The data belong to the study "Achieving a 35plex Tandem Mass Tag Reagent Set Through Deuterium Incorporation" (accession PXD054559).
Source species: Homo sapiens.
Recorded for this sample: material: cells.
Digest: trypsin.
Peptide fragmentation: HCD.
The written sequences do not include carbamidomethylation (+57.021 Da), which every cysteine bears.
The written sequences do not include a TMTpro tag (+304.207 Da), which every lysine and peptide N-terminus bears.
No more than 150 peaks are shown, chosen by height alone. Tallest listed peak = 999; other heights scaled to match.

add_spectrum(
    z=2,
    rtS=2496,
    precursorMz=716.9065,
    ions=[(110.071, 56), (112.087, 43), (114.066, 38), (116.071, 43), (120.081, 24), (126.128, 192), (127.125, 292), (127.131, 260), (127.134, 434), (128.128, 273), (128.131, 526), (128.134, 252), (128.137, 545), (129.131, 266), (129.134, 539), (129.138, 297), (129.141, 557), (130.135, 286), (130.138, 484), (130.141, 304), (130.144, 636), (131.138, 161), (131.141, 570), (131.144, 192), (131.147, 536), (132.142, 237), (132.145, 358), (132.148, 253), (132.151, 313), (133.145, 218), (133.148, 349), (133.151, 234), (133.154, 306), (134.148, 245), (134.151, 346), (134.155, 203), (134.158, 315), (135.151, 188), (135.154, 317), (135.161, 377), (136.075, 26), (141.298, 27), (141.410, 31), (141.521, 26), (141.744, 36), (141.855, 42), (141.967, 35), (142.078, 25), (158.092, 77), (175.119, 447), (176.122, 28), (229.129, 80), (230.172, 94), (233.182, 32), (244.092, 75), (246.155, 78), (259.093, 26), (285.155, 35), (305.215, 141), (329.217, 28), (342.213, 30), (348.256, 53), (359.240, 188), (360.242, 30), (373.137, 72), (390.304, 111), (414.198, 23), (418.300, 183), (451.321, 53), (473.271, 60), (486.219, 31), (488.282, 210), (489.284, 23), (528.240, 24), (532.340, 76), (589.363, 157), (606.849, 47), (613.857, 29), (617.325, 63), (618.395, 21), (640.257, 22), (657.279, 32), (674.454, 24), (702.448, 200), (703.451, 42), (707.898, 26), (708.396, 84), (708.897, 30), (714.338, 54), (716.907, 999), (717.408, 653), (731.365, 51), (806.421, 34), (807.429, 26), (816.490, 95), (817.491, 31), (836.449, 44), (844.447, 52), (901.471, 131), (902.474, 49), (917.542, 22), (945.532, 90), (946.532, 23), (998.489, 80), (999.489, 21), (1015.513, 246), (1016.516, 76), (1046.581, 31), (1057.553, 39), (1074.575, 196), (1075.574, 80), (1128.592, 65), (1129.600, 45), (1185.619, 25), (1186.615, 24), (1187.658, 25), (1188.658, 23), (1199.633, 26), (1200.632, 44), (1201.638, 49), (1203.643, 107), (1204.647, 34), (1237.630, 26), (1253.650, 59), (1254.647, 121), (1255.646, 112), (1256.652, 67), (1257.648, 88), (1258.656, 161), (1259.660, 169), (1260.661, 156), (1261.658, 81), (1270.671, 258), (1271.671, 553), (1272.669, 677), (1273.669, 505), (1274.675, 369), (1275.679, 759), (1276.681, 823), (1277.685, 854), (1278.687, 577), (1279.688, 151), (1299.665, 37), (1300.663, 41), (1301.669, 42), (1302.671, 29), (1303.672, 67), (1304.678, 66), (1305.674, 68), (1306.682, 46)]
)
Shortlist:
  LNGLNEEIAR	almost certain, 99%
Calculated monoisotopic mass: 1431.8006 Da
Bonds covered: 9 of 9
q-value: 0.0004
Protein: Kinetochore protein NDC80 homolog (NDC80, O14777)
Protein's organism: Homo sapiens
Observed mass: 1431.798 Da
Residues whose order the peaks leave open: none
Peak annotations: 175.119 -> y1, 246.155 -> y2, 359.240 -> y3, 488.282 -> y4, 617.325 -> y5, 731.365 -> y6, 844.447 -> y7, 901.471 -> y8, 1015.513 -> y9, 418.300 -> b1, 532.340 -> b2, 589.363 -> b3, 702.448 -> b4, 816.490 -> b5, 945.532 -> b6, 1074.575 -> b7, 1187.658 -> b8, 158.092 -> y1-NH3, 229.129 -> y2-NH3, 342.213 -> y3-NH3, 714.338 -> y6-NH3, 998.489 -> y9-NH3, 1057.553 -> b7-NH3, 390.304 -> a1, 674.454 -> a4, 917.542 -> a6, 1046.581 -> a7, 707.898 -> prec-H2O^2, 708.396 -> prec-NH3^2, 716.907 -> prec^2, 285.155 -> internal NGL, 373.137 -> internal NEE, 414.198 -> internal GLNE, 486.219 -> internal LNEE, 112.087 -> imm(R-NH3), 305.215 -> tag ion, 126.128 -> reporter, 127.125 -> reporter, 127.131 -> reporter, 127.134 -> reporter, 128.128 -> reporter, 128.131 -> reporter, 128.134 -> reporter, 128.137 -> reporter, 129.131 -> reporter, 129.134 -> reporter, 129.138 -> reporter, 129.141 -> reporter, 130.135 -> reporter, 130.138 -> reporter, 130.141 -> reporter, 130.144 -> reporter, 131.138 -> reporter, 131.141 -> reporter, 131.144 -> reporter, 131.147 -> reporter, 132.142 -> reporter, 132.145 -> reporter, 132.148 -> reporter, 132.151 -> reporter, 133.145 -> reporter, 133.148 -> reporter, 133.151 -> reporter, 133.154 -> reporter, 134.148 -> reporter, 134.151 -> reporter, 134.155 -> reporter, 134.158 -> reporter, 135.151 -> reporter, 135.154 -> reporter, 135.161 -> reporter, 176.122 -> y1 13C, 360.242 -> y3 13C, 489.284 -> y4 13C, 703.451 -> b4 13C, 708.897 -> prec-NH3^2 13C, 717.408 -> prec^2 13C, 817.491 -> b5 13C, 902.474 -> y8 13C, 946.532 -> b6 13C, 999.489 -> y9-NH3 13C, 1016.516 -> y9 13C, 1075.574 -> b7 13C, 1188.658 -> b8 13C